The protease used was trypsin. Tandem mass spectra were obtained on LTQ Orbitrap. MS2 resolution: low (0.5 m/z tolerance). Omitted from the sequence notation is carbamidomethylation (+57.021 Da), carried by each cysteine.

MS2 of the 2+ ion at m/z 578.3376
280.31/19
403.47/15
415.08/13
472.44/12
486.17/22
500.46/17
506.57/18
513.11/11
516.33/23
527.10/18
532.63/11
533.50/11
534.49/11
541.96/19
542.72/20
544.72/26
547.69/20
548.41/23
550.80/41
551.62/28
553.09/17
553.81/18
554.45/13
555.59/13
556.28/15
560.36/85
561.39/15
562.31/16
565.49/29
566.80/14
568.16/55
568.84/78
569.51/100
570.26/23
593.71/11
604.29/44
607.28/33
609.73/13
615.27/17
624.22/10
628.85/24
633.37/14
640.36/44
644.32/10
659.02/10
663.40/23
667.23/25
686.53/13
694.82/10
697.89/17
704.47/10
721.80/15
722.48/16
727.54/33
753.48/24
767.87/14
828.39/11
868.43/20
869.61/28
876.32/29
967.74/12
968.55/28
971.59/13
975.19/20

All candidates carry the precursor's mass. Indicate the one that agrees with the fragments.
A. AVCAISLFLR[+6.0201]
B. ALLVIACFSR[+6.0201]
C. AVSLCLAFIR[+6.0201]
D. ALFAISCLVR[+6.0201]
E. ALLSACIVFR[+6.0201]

ALFAISCLVR[+6.0201], labeled D. Looking at matched b and y ions, we get 3 for A, 5 for B, 3 for C, 11 for D and 5 for E.

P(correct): 99%
Ions assigned: y(2) (280.31); y(5) (640.36); y(6) (753.48); y(8) (971.59); b(5) (516.33); p-H2O²⁺ (569.51)